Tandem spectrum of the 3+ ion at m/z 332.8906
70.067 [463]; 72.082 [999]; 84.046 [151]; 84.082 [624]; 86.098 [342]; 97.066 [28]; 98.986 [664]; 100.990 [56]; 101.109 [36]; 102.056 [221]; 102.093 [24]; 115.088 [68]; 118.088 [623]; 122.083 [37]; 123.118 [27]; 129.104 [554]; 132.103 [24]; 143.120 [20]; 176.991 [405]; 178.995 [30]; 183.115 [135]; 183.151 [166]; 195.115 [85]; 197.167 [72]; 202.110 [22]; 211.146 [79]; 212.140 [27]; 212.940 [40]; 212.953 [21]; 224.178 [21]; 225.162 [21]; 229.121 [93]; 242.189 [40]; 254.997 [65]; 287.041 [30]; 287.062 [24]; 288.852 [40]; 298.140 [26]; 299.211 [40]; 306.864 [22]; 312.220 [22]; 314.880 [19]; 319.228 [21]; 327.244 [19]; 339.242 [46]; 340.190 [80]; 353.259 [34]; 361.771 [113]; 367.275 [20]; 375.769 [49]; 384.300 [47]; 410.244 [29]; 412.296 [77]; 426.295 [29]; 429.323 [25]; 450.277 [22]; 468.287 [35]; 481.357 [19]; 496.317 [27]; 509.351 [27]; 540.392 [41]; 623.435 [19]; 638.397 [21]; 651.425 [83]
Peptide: KLGLKPLEV
Reliability: 99%
Lower-ranked matches: none found
Theoretical neutral mass: 995.6379 Da
Precursor error: +12.1 ppm
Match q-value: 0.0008
Taxon: Homo sapiens
Neutral mass: 995.650 Da
Residues whose order the peaks leave open: K1-L2
Identified fragments: 118.088 = y1 | 242.189 = b2 | 299.211 = b3 | 412.296 = b4 | 540.392 = b5 | 319.228 = b6²⁺ | 375.769 = b7²⁺ | 229.121 = y2-H2O | 224.178 = b2-H2O | 225.162 = b2-NH3 | 101.109 = a1 | 384.300 = a4 | 339.242 = LKP internal | 340.190 = PLE internal | 468.287 = KPLE internal | 70.067 = P immonium | 72.082 = V immonium | 84.046 = E-H2O immonium | 84.082 = K-NH3 immonium | 86.098 = L/I immonium | 102.056 = E immonium

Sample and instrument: In terms of species, the sample is from Homo sapiens. Enzyme: none (no digestion step). The mass spectrometer used was Q Exactive HF, with HCD as the fragmentation method.